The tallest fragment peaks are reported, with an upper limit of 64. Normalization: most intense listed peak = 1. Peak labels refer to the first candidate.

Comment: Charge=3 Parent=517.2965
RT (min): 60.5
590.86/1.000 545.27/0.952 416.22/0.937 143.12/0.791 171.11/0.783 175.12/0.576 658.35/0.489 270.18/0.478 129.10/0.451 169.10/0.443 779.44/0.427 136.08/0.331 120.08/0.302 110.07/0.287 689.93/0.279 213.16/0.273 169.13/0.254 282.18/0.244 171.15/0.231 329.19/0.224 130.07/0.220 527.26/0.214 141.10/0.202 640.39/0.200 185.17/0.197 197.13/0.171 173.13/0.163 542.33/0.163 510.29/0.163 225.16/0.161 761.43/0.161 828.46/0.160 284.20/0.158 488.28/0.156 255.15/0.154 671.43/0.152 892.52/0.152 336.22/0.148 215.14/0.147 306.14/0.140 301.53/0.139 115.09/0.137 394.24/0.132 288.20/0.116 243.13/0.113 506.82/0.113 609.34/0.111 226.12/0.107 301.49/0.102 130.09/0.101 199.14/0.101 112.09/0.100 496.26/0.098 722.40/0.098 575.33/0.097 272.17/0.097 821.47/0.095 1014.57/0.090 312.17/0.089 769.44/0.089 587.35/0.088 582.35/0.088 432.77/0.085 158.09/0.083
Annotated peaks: 110.07 -> imm H | 112.09 -> imm R-NH3 | 158.09 -> y1-NH3 | 173.13 -> a2 | 175.12 -> y1 | 255.15 -> y2-NH3 | 272.17 -> y2 | 284.20 -> LLG internal | 312.17 -> y3-NH3 | 329.19 -> y3 | 416.22 -> y4 | 488.28 -> y14+++ | 496.26 -> b5 | 527.26 -> y5-H2O | 545.27 -> y5 | 609.34 -> b6 | 658.35 -> y6 | 761.43 -> b8-H2O | 779.44 -> b8 | 828.46 -> y8 | 892.52 -> b9
Shortlist: {"SIGHTLLGLLESGPR": "firm"}
Modifications: none
Molecular formula: C68H116N20O21
Matched intensity: 37%
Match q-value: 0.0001
Source protein: PadR family transcriptional regulator (OGH68_23585, A0ABY6IAX2)
Location: 2-16
Species: Streptomyces peucetius
Observed mass: 1548.868 Da

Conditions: The sample was taken from Streptomyces peucetius subsp. caesius. The proteins were cleaved with trypsin. The mass spectrometer used was Q Exactive HF, with HCD as the fragmentation method.